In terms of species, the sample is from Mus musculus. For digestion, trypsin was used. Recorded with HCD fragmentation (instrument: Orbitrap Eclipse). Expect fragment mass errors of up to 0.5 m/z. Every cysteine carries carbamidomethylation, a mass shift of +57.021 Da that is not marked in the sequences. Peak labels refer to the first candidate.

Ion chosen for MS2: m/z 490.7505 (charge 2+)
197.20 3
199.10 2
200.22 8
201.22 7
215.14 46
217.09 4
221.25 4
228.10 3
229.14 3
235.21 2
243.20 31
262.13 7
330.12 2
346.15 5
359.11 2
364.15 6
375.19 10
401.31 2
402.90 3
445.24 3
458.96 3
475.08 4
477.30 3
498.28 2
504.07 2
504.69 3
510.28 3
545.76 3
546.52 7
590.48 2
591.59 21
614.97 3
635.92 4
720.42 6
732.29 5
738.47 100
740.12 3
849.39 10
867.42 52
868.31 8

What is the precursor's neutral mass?
979.486 Da, obtained as 2 × (m/z − 1.00728).

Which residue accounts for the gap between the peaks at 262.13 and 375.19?
The step is 113.06; leucine or isoleucine (L/I) has residue mass 113.08 and matches it.

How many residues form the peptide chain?
8 residues long.

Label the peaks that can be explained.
[(215.14, "a2"), (243.20, "b2"), (262.13, "y2"), (375.19, "y3"), (477.30, "b4"), (591.59, "y5"), (720.42, "y6-H2O"), (738.47, "y6"), (849.39, "y7-H2O"), (867.42, "y7"), (868.31, "y7 M+1")]

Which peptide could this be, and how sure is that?
IEFSELDK
Posterior probability: 99%

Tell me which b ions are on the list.
b2 and b4.